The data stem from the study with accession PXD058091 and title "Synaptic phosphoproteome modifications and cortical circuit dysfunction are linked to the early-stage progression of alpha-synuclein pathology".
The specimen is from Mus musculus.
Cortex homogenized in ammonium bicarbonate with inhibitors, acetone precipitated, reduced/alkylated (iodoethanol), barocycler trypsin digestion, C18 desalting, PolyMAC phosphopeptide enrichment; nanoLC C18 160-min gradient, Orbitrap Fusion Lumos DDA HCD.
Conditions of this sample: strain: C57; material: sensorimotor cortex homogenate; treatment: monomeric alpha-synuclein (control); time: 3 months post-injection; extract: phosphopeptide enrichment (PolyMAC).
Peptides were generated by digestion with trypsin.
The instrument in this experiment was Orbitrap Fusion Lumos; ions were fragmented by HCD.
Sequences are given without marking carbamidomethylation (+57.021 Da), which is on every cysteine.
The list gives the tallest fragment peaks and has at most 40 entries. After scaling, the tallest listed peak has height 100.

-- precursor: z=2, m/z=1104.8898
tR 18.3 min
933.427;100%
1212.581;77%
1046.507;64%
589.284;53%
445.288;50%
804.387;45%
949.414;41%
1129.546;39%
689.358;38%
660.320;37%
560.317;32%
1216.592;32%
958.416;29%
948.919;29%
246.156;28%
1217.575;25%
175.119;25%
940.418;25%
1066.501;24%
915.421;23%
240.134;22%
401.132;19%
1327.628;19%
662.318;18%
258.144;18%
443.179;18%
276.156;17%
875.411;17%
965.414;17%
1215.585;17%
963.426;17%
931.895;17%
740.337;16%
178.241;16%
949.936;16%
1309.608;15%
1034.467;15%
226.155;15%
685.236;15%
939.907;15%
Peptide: ESS[Phospho]DS[Phospho]TNTT[Phospho]IEDEDAKAR (doubtful); ES[Phospho]SDS[Phospho]TNTT[Phospho]IEDEDAKAR (doubtful); ESS[Phospho]DST[Phospho]NTT[Phospho]IEDEDAKAR (doubtful); ES[Phospho]SDST[Phospho]NTT[Phospho]IEDEDAKAR (doubtful)
Too few site-determining ions to place the modification firmly.
Observed mass: 2207.765 Da
Assigned peaks for the first candidate: [(175.119, "y1"), (246.156, "y2"), (445.288, "y4"), (560.317, "y5"), (689.358, "y6"), (804.387, "y7"), (933.427, "y8"), (1046.507, "y9"), (915.421, "y8-H2O"), (1129.546, "y10-H3PO4"), (401.132, "b4-H3PO4")]